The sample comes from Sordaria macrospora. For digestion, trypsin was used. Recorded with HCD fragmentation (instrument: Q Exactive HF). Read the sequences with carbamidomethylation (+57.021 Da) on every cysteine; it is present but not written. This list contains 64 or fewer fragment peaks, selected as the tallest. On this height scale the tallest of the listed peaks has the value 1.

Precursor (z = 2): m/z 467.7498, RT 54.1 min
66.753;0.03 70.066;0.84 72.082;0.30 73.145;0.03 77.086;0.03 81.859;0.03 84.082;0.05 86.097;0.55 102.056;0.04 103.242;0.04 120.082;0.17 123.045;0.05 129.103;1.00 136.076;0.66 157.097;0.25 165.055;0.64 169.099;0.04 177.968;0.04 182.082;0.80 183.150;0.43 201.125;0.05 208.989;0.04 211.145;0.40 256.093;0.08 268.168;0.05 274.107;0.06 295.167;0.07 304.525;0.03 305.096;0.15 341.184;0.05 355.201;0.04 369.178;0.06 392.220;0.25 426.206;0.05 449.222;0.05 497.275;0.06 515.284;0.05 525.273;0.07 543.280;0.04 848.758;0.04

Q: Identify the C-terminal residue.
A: The residue is tyrosine (Y).

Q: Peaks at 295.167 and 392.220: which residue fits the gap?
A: The interval measures 97.053 and matches proline (P), residue mass 97.053.

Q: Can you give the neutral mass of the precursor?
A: 933.485 Da, where the mass equals 2 times (m/z − 1.00728).

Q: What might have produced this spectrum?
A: GVEGSLPLY
Estimated confidence: 95%
Not ruled out: -

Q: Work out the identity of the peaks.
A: a2 at 129.103, Imm-P at 70.066, y1 at 182.082, Imm-Y at 136.076, Imm-L/I at 86.097, internal LP-CO at 183.150, internal LP at 211.145, Imm-V at 72.082, y3 at 392.220, b2 at 157.097, internal EGS-H2O at 256.093, b6-H2O at 525.273, y2 at 295.167, internal EGS at 274.107, internal SL at 201.125, a6 at 515.284, Imm-E at 102.056, b6 at 543.280, internal GSLP at 355.201